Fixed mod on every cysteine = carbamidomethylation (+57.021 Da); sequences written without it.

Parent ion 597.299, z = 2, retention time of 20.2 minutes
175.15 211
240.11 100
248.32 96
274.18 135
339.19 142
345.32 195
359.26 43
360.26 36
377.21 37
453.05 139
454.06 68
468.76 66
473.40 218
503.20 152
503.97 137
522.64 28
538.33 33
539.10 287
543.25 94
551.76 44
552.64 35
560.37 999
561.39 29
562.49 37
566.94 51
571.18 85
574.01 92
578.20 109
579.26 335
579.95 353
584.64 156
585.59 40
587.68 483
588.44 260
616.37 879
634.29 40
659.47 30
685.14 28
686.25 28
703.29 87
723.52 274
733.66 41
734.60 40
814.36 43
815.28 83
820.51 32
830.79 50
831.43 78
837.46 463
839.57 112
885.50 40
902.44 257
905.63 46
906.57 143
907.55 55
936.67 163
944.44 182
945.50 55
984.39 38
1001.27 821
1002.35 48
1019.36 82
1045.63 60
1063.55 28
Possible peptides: {"EQVNYSQAVR": 0.99}
Modifications: none
Chemical formula: C50H80N16O18
Theoretical neutral mass: 1192.5836 Da
Share of listed intensity explained: 45%
Bonds covered: 8 of 9
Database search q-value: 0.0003
Measured neutral mass: 1192.583 Da
Residues the ladder does not order: E1-Q2
Annotation: 175.15 [y1], 274.18 [y2], 345.32 [y3], 473.40 [y4], 560.37 [y5], 723.52 [y6], 837.46 [y7], 936.67 [y8], 468.76 [y8 2+], 634.29 [b5], 820.51 [y7-NH3], 240.11 [b2-H2O], 339.19 [b3-H2O], 616.37 [b5-H2O], 703.29 [b6-H2O], 831.43 [b7-H2O], 902.44 [b8-H2O], 561.39 [y5 iso1]

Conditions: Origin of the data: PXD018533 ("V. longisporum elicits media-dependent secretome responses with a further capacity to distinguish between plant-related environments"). Sample organism: Verticillium longisporum. Conditions of this sample: strain: Vl43; material: culture supernatant (exoproteome); medium: simulated xylem medium; time: 4 days in test medium after 4 days pre-culture. The proteins had been digested by trypsin. Run on LTQ Orbitrap Velos, fragmented with CID. Fragment masses are of low resolution, good to about 0.5 m/z.